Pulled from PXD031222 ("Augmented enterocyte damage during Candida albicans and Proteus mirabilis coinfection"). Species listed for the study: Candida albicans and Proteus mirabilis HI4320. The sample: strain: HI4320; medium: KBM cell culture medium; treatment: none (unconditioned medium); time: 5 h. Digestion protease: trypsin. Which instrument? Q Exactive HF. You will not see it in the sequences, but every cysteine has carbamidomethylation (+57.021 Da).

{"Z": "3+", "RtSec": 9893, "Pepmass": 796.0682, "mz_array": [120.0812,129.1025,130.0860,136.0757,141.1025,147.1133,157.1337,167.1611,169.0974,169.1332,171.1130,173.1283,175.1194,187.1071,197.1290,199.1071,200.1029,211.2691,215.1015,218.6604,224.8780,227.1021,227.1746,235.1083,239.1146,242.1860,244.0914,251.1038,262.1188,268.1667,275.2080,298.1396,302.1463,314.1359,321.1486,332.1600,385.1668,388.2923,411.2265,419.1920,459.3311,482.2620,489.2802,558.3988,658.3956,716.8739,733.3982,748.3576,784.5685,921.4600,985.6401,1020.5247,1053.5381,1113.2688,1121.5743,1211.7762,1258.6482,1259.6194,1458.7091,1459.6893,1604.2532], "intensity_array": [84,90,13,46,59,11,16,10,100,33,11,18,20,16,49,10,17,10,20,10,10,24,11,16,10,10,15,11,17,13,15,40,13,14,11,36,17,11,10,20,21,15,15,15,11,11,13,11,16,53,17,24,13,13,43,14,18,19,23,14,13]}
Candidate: VPAYSPEAIAEHTVGMMLSLNR
Match confidence: 90%
Modifications: none; Chemical formula: C104H168N28O32S2; Calculated mass: 2385.1821 Da; Precursor mass error: +0.3 ppm; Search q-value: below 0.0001; Source protein: D-lactate dehydrogenase (ldhA, B4ETR2); Location: 99-120; Protein's organism: Proteus mirabilis; Residues the ladder does not order: V1-P2, Y4-I9, A10-E11, G15-M16, M17-L18, S19-N21
Identified fragments:
ion	m/z
imm Y	136.0757
a2	169.1332
y1	175.1194
b2	197.1290
b3	268.1667
int. PEA	298.1396
int. SPE	314.1359
int. PAY	332.1600
int. PEAI	411.2265
int. PAYS	419.1920
int. PEAIA	482.2620
y4	489.2802
y6	733.3982
y8	921.4600
y9	1020.5247
y10	1121.5743
y11	1258.6482
y13	1458.7091
Probable second peptide in the scan: VDFNEAQLKENLEALLVALKK/3 at m/z 795.78, with y1 147.1133, b2 215.1015, y2 275.2080, y3 388.2923, y4 459.3311, y5 558.3988, y7 784.5685, y11 1211.7762